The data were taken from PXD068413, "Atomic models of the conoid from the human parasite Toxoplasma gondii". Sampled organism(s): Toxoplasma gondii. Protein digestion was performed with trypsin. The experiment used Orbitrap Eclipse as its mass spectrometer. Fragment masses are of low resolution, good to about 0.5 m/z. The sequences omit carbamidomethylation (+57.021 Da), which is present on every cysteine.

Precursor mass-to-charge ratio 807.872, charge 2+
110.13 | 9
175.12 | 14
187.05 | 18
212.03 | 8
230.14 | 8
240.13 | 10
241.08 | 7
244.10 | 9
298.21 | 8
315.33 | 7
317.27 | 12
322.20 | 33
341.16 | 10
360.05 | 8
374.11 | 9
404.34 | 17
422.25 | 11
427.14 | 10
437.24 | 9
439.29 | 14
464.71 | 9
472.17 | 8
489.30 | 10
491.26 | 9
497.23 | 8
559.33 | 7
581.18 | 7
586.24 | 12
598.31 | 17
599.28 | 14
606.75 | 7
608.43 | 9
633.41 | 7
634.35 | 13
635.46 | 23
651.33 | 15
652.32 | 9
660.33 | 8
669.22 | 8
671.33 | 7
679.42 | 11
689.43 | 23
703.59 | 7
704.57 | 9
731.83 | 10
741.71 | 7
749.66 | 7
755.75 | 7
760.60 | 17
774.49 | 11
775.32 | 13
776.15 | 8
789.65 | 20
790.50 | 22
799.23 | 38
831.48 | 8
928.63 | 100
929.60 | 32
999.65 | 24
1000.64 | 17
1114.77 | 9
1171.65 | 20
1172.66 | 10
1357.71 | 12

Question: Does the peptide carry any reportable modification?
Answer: No modification to report.

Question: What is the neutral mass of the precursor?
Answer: Neutral mass = 2 × (m/z − 1.00728) = 1613.729 Da.

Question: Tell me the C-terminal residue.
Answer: Arginine [R].

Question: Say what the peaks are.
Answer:
| m/z | ion |
|---|---|
| 175.12 | y1 |
| 230.14 | a2 |
| 240.13 | b2-H2O |
| 298.21 | b3-NH3 |
| 315.33 | b3 |
| 360.05 | y3 |
| 427.14 | b4-NH3 |
| 489.30 | y4 |
| 598.31 | b6-H2O |
| 669.22 | b7-H2O |
| 671.33 | y6-H2O |
| 679.42 | y14++ |
| 689.43 | y6 |
| 760.60 | y7 |
| 799.23 | precursor-H2O++ |
| 831.48 | y8 |
| 928.63 | y9 |
| 929.60 | y9 M+1 |
| 999.65 | y10 |
| 1000.64 | y10 M+1 |
| 1114.77 | y11 |
| 1171.65 | y12 |
| 1172.66 | y12 M+1 |
| 1357.71 | y14 |

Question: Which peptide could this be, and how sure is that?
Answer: QEGEGDAPAASIEQGR (confident, 99%)